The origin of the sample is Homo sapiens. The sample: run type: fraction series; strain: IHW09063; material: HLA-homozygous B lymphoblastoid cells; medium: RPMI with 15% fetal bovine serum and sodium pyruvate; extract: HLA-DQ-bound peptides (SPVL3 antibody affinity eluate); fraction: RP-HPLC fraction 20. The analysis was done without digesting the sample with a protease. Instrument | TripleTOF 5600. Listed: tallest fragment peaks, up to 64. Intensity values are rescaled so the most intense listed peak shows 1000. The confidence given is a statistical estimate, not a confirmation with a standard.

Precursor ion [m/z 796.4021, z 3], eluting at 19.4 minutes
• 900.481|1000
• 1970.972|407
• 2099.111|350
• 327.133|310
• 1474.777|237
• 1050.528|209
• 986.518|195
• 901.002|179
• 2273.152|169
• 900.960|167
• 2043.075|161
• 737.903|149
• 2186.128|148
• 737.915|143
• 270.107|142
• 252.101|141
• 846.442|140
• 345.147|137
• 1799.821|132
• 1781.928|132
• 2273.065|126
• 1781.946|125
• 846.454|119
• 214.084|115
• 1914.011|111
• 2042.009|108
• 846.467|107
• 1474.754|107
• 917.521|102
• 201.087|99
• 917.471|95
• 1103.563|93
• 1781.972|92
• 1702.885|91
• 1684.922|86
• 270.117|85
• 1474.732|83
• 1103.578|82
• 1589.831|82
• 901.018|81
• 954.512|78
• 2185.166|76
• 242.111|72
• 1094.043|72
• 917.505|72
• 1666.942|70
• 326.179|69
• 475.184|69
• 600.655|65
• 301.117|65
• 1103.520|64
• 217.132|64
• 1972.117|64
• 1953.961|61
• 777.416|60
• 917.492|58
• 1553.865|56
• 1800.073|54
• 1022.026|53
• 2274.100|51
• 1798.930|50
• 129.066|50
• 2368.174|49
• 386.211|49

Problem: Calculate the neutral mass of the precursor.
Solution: 2386.184 Da, from (m/z − 1.00728) × 3.

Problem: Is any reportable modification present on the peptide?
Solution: Yes. Modification list: acetylation on the N-terminus.

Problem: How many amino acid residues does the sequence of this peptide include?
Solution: Length: 23 residues.

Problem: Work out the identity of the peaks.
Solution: 900.481: y16++, 327.133: b4-H2O, 1474.777: y13, 1050.528: y20++, 986.518: y18++, 2043.075: y19, 737.903: y13++, 270.107: b3-H2O, 846.442: y7, 345.147: b4, 1781.928: y16-H2O, 201.087: b2, 1103.563: y10, 1702.885: y15, 1684.922: y15-H2O, 1589.831: y14, 1094.043: y21++, 326.179: internal DPL, 301.117: internal GAGD, 1953.961: y18-H2O, 917.492: y8, 1022.026: y19++, 2274.100: y22, 129.066: internal GA, 386.211: y3-NH3

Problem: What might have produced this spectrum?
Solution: (ac)-ASSGAGDPLDSKRGEAPFAQRID
Probability: 99%